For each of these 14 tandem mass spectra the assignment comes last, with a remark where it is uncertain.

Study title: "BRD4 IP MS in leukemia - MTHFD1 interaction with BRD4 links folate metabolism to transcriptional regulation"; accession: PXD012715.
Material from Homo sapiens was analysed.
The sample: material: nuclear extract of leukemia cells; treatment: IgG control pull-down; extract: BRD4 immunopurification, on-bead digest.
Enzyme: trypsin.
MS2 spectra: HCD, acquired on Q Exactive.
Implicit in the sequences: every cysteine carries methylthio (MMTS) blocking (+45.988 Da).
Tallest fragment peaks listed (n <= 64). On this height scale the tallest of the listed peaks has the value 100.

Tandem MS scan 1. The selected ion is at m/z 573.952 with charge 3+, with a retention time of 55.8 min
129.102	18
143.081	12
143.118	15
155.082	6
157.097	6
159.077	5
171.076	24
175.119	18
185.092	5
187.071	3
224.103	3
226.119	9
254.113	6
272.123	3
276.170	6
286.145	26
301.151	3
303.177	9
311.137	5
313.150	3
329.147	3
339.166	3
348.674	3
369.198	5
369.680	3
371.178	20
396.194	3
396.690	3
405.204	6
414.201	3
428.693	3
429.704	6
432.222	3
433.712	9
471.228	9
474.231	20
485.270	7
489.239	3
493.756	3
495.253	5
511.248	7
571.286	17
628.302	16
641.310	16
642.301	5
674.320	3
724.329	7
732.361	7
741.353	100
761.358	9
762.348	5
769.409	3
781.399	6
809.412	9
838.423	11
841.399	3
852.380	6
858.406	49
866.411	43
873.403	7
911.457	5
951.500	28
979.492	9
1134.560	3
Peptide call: GPP[Oxidation]GAVGSPGVNGAPGEAGR, doubtful
Measured neutral mass: 1718.834 Da
Peak assignments: 286.15 [y3-17], 175.12 [y1], 303.18 [y3], 471.23 [y5-18], 155.08 [b2], 495.25 [b6], 432.22 [y4], 414.20 [y4-18], 348.67 [y8-18^2], 396.19 [b5], 489.24 [y5], 1134.56 [b14]

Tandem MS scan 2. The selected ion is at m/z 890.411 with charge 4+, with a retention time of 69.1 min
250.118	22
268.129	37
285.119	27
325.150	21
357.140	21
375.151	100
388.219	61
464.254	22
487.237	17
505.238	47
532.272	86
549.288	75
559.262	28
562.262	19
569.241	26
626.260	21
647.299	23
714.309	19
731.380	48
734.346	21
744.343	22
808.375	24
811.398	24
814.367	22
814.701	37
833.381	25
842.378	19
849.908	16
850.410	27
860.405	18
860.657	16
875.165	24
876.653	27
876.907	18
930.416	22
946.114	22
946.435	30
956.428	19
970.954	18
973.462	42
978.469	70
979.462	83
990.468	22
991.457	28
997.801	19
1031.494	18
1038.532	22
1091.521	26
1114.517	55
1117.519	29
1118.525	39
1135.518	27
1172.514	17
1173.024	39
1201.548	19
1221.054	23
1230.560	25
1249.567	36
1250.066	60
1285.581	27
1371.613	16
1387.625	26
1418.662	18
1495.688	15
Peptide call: GPP[Oxidation]GP[Oxidation]MGPPGLAGPP[Oxidation]GESGREGAP[Oxidation]GAEGSP[Oxidation]GRDGSP[Oxidation]GAK, tentative; GP[Oxidation]PGPM[Oxidation]GPPGLAGPP[Oxidation]GESGREGAP[Oxidation]GAEGSP[Oxidation]GRDGSP[Oxidation]GAK, doubtful; GP[Oxidation]P[Oxidation]GPMGPPGLAGPP[Oxidation]GESGREGAP[Oxidation]GAEGSP[Oxidation]GRDGSP[Oxidation]GAK, doubtful
The doubt is over which residue is modified.
Measured neutral mass: 3557.615 Da
Peak assignments (first sequence): 532.27 [y6], 979.46 [y21^2], 978.47 [y32^3], 388.22 [y4], 1250.07 [b28^2], 1114.52 [b37^3], 973.46 [y10], 1173.02 [y25^2+i], 1118.53 [b13], 814.70 [y26^3+i], 268.13 [b3], 1249.57 [y27^2], 946.44 [y31^3+i], 1117.52 [y12], 991.46 [b11+i], 559.26 [y12^2], 1135.52 [y37^3], 569.24 [b6], 833.38 [y27^3], 808.38 [y18^2], 647.30 [y7], 1221.05 [y26^2], 946.11 [y31^3], 990.47 [b11], 250.12 [b3-18], 814.37 [y26^3], 744.34 [y16^2], 626.26 [b7], 325.15 [b4], 956.43 [y10-17], 970.95 [y21-17^2], 1418.66 [y31^2], 860.41 [y9], 487.24 [y10^2], 1172.51 [y25^2], 1495.69 [y33^2]

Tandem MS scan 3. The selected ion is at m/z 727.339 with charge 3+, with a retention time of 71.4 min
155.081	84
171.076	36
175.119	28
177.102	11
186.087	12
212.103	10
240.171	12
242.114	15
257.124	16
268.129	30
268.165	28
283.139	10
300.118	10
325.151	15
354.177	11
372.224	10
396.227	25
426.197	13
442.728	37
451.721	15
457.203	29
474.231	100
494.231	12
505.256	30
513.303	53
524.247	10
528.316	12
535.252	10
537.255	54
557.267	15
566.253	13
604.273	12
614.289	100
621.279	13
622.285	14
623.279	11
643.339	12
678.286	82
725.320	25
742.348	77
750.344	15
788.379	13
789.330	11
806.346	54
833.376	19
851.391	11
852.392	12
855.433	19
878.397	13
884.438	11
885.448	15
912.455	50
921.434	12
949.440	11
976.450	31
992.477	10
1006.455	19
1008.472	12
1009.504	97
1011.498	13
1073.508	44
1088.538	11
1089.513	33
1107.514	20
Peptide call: GAAGPP[Oxidation]GP[Oxidation]P[Oxidation]GAAGTPGLQGM[Oxidation]P[Oxidation]GER, leaning; GAAGP[Oxidation]P[Oxidation]GPP[Oxidation]GAAGTPGLQGM[Oxidation]P[Oxidation]GER, doubtful
The doubt is over which residue is modified.
Measured neutral mass: 2178.995 Da
Peak assignments (first sequence): 474.23 [y4], 614.29 [y6-64], 1009.50 [y10-64], 678.29 [y6], 742.35 [y7-64], 806.35 [y7], 537.26 [y10^2], 912.46 [y9-64], 1073.51 [y10], 976.45 [y9], 505.26 [y10-64^2], 268.13 [internal GPP[Oxidation]], 457.20 [y4-17], 175.12 [y1], 268.17 [internal PGL], 396.23 [internal PGLQ], 1107.51 [b14], 1006.46 [b13], 855.43 [y8-64], 257.12 [b4], 557.27 [y5-64], 242.11 [internal P[Oxidation]GA], 325.15 [internal GPP[Oxidation]G], 750.34 [b9], 426.20 [internal P[Oxidation]P[Oxidation]GAA], 878.40 [b11], 494.23 [internal PP[Oxidation]GP[Oxidation]P[Oxidation]], 921.43 [a12], 949.44 [b12], 354.18 [b5], 300.12 [internal P[Oxidation]GE], 524.25 [b7]

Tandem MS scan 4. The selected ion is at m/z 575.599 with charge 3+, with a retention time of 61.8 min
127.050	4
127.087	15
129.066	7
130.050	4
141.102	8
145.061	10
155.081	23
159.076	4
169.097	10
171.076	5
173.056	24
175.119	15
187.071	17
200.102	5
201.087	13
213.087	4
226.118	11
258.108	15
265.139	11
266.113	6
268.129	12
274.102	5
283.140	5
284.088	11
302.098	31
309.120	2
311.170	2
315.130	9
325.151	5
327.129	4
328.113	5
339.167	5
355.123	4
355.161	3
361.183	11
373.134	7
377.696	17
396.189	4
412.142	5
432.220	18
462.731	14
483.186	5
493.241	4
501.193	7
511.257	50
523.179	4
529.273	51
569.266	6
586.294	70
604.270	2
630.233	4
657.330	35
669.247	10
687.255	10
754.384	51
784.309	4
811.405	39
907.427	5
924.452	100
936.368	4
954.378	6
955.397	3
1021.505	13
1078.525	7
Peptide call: DGSP[Oxidation]GEPGANGLPGAAGER, doubtful
Measured neutral mass: 1723.775 Da
Peak assignments: 924.45 [y10-17], 657.33 [y7], 173.06 [b2], 432.22 [y4], 175.12 [y1], 258.11 [internal GSP[Oxidation]], 462.73 [y10-17^2], 226.12 [internal PGA], 361.18 [y3], 145.06 [a2], 315.13 [internal GSP[Oxidation]G], 373.13 [b4], 200.10 [internal GAA], 412.14 [b5-18], 355.12 [b4-18], 784.31 [b9], 355.16 [internal EPGA]

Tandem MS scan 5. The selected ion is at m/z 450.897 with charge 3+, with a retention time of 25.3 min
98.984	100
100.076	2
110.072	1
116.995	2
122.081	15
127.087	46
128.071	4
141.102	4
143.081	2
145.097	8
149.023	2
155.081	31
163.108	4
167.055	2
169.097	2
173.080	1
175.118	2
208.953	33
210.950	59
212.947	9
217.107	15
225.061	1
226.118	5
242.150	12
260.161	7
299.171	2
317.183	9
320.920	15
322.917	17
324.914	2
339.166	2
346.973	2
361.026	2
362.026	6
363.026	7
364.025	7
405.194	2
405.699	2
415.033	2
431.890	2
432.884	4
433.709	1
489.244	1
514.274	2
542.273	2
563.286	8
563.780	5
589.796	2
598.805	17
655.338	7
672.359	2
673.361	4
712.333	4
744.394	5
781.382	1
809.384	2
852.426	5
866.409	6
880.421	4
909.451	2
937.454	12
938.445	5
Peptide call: not identified
Measured neutral mass: 1349.669 Da

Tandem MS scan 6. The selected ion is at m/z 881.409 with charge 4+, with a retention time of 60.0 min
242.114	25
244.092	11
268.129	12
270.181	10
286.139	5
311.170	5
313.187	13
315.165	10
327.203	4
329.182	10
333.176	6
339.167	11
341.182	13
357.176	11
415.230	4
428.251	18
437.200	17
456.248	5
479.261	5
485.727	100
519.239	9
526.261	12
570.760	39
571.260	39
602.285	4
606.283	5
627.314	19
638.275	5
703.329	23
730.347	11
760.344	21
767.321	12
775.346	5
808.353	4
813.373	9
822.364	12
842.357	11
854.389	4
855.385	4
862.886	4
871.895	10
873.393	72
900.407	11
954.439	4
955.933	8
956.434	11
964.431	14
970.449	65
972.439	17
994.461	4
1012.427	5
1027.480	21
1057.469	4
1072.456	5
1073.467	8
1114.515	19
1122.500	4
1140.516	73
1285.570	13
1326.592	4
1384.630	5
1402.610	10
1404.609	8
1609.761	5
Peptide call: DGQWVSDALPAAEGGSRDQEEGKNHMYLFEGK selected as M+1, tentative
Measured neutral mass: 3521.607 Da (M+1 peak)
Peak assignments: 1140.52 [b11], 972.44 [b9], 842.36 [b8-17], 315.17 [y3-18], 333.18 [y3], 855.39 [y14^2], 954.44 [b9-18], 1122.50 [b11-18]

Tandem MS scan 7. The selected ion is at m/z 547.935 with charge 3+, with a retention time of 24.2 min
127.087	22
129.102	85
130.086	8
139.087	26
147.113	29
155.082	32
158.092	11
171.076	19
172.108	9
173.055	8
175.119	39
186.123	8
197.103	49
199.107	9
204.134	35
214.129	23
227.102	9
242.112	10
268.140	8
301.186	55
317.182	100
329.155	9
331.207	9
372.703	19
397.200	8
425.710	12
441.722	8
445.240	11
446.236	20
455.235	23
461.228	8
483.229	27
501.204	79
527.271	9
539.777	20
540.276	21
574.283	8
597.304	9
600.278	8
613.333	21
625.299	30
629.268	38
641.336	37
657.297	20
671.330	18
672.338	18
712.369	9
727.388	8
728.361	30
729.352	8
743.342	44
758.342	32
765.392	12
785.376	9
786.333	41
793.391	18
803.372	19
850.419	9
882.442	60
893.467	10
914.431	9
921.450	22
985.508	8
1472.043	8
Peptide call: GDRGDVGEKGPEGAP[Oxidation]GK, leaning
Measured neutral mass: 1640.783 Da
Peak assignments: 317.18 [y3], 129.10 [y1-18], 501.20 [b5], 786.33 [b8], 204.13 [y2], 758.34 [a8], 728.36 [y8], 147.11 [y1], 657.30 [b7], 671.33 [y7], 445.24 [y5], 242.11 [internal GAP[Oxidation]], 914.43 [b9], 329.16 [b3], 600.28 [b6], 186.12 [y2-18], 574.28 [y6], 130.09 [y1-17], 173.06 [b2]

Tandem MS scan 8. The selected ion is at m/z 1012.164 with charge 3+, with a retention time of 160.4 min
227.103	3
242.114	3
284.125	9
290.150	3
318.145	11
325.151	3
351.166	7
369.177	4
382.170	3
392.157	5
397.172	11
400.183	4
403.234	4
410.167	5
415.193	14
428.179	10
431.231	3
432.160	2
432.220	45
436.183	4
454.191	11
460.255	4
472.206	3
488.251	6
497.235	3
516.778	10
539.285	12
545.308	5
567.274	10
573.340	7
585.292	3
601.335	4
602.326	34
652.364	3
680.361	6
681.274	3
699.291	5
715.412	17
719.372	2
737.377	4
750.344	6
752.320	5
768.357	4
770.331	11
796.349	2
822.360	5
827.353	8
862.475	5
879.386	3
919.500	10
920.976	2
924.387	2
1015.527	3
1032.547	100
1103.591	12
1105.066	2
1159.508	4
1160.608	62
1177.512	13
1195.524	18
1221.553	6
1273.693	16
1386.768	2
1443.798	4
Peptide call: GSVGGMGLPGTP[Oxidation]GEKGVP[Oxidation]GIP[Oxidation]GPQGSP[Oxidation]GLP[Oxidation]GDK, doubtful; GSVGGMGLP[Oxidation]GTP[Oxidation]GEKGVP[Oxidation]GIPGPQGSP[Oxidation]GLP[Oxidation]GDK, doubtful; GSVGGMGLP[Oxidation]GTP[Oxidation]GEKGVPGIP[Oxidation]GPQGSP[Oxidation]GLP[Oxidation]GDK, doubtful; GSVGGMGLP[Oxidation]GTPGEKGVP[Oxidation]GIP[Oxidation]GPQGSP[Oxidation]GLP[Oxidation]GDK, doubtful
The doubt is over which residue is modified.
Measured neutral mass: 3033.470 Da
Peak assignments (first sequence): 1160.61 [b26^2], 432.22 [y4], 602.33 [y6], 1195.52 [b14-18], 415.19 [y4-17], 545.31 [y5], 369.18 [internal PGTP[Oxidation]], 585.29 [y6-17], 1015.53 [b23-18^2]

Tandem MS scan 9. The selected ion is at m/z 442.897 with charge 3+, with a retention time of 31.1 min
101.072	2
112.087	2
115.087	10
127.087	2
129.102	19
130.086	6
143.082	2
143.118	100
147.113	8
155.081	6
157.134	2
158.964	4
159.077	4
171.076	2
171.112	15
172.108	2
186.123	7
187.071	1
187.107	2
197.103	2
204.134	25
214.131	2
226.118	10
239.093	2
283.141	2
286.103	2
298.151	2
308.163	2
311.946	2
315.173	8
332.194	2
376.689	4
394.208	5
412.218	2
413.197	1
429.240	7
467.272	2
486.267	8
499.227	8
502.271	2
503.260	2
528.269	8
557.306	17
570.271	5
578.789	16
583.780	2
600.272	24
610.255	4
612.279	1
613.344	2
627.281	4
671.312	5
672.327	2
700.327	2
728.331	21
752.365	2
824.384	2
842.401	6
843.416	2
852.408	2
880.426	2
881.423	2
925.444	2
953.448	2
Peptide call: GLTGRP[Oxidation]GDAGPQGK, leaning
Measured neutral mass: 1325.669 Da
Peak assignments: 143.12 [a2], 204.13 [y2], 129.10 [y1-18], 557.31 [y6], 578.79 [y12^2], 171.11 [b2], 226.12 [internal PQ], 528.27 [y11^2], 486.27 [y5], 147.11 [y1], 315.17 [internal TGR], 186.12 [y2-18], 429.24 [y4], 842.40 [y9], 130.09 [y1-17], 155.08 [internal GP], 570.27 [y12-17^2], 376.69 [b8-18^2], 159.08 [internal TG], 283.14 [internal GPQ], 127.09 [internal GP-28], 101.07 [immonium Q], 881.42 [b10-17], 843.42 [y9+i], 143.08 [internal P[Oxidation]G-28], 824.38 [b9-17], 672.33 [y7], 112.09 [immonium R-17], 171.08 [internal P[Oxidation]G], 752.37 [b8-18], 214.13 [internal GR], 332.19 [y3], 412.22 [y4-17], 880.43 [b10-18], 187.11 [y2-17], 467.27 [b5-18], 286.10 [internal P[Oxidation]GD], 187.07 [internal DA]

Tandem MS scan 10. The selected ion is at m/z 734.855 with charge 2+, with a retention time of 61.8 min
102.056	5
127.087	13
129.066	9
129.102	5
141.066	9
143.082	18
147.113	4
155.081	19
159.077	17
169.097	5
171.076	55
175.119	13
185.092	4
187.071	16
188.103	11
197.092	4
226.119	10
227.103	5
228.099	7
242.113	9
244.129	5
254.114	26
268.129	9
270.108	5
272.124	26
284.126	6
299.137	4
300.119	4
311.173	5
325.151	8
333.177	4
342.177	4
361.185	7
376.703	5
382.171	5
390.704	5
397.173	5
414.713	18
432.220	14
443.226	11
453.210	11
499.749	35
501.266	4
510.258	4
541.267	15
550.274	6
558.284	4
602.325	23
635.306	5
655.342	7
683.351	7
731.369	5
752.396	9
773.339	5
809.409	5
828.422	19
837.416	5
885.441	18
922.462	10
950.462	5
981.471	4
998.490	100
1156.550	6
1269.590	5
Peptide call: GP[Oxidation]KGDP[Oxidation]GLP[Oxidation]GAP[Oxidation]GER, doubtful
Measured neutral mass: 1467.695 Da
Peak assignments: 998.49 [y10], 171.08 [b2], 499.75 [y10^2], 828.42 [y8], 885.44 [y9], 143.08 [a2], 414.71 [y8^2], 159.08 [internal GE-28], 187.07 [internal GE], 175.12 [y1], 453.21 [b5-18], 443.23 [y9^2], 242.11 [internal P[Oxidation]GA], 129.07 [internal GA], 361.19 [y3], 102.06 [immonium E], 299.14 [internal GAP[Oxidation]G], 185.09 [internal AP[Oxidation]], 300.12 [internal P[Oxidation]GE], 981.47 [y10-17]

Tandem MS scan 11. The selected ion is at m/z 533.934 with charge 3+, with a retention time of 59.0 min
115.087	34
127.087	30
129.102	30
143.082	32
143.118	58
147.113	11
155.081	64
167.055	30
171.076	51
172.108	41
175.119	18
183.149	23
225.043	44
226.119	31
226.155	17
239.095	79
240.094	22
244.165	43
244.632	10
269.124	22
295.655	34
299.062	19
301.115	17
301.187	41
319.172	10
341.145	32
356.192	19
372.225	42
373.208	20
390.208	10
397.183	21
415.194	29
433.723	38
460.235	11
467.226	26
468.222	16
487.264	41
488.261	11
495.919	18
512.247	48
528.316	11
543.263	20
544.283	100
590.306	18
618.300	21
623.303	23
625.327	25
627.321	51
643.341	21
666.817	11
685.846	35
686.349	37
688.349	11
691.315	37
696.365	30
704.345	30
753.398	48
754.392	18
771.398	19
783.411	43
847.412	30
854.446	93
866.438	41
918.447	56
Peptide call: GGPGSRGFP[Oxidation]GADGVAGPK, tentative; GGP[Oxidation]GSRGFPGADGVAGPK, doubtful
The doubt is over which residue is modified.
Measured neutral mass: 1598.780 Da
Peak assignments (first sequence): 753.40 [y9-18], 244.17 [y2], 372.23 [y4], 866.44 [y10-18], 301.19 [y3], 433.72 [y10-18^2], 686.35 [y15-18^2+i], 685.85 [y15-18^2], 226.12 [internal AGP], 696.37 [y8-18], 129.10 [y1-18], 415.19 [b9^2], 625.33 [y7-18], 269.12 [b4], 643.34 [y7], 771.40 [y9], 495.92 [y16^3], 754.39 [y9-18+i], 226.16 [y2-18], 301.12 [internal GADG], 528.32 [y6], 147.11 [y1]

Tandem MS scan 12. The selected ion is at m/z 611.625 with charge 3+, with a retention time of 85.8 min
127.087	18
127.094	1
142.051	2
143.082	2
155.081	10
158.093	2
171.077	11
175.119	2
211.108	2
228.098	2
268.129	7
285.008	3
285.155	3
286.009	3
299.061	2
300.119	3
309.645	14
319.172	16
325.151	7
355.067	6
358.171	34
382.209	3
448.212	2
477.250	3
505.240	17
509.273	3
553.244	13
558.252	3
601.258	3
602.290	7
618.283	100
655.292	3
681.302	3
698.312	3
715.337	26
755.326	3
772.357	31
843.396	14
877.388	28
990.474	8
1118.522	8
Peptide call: GPP[Oxidation]GPMGPP[Oxidation]GLAGPP[Oxidation]GESGR, tentative
Measured neutral mass: 1831.853 Da
Peak assignments: 618.28 [y6], 358.17 [y7^2], 772.36 [y8], 877.39 [b10], 715.34 [y7], 127.09 [a2], 505.24 [y5], 319.17 [y3], 309.65 [y6^2], 843.40 [y9], 553.24 [b6], 171.08 [internal P[Oxidation]G], 155.08 [b2], 990.47 [b11], 1118.52 [b13], 268.13 [b3], 325.15 [b4], 698.31 [y7-17], 601.26 [y6-17], 300.12 [internal P[Oxidation]GE], 509.27 [internal PP[Oxidation]GLAG], 755.33 [y8-17], 448.21 [y4], 175.12 [y1], 211.11 [internal PP[Oxidation]], 143.08 [internal P[Oxidation]G-28], 158.09 [y1-17]

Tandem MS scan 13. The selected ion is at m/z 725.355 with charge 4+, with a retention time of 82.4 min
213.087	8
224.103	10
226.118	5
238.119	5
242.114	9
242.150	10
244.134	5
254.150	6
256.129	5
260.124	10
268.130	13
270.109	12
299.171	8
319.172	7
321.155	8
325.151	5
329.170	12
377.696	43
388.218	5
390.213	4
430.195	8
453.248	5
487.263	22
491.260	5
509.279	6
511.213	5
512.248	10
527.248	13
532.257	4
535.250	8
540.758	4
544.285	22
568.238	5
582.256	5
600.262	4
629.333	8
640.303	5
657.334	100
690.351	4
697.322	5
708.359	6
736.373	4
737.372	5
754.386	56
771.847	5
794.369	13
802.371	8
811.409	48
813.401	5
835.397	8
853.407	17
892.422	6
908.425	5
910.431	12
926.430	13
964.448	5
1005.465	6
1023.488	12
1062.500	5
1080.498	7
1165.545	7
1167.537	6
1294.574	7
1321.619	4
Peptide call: GDAGAP[Oxidation]GERGPP[Oxidation]GLAGAP[Oxidation]GLRGGAGPP[Oxidation]GPEGGK, doubtful
Measured neutral mass: 2897.391 Da
Peak assignments: 657.33 [y7], 754.39 [y8], 811.41 [y9], 377.70 [y8^2], 544.29 [y6], 487.26 [y5], 527.25 [y6-17], 268.13 [internal GPP[Oxidation]], 794.37 [y9-17], 329.17 [y7^2], 242.11 [internal GAP[Oxidation]], 509.28 [internal PP[Oxidation]GLAG], 964.45 [b11-17], 244.13 [y5^2], 640.30 [y7-17], 737.37 [y8-17], 390.21 [y4], 736.37 [y8-18]

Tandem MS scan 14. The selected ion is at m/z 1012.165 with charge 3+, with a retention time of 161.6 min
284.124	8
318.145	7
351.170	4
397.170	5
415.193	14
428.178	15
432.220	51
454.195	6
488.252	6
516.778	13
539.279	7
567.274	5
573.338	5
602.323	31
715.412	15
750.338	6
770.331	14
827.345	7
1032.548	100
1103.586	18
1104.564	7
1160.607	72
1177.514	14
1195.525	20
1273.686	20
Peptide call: unassigned
Measured neutral mass: 3033.473 Da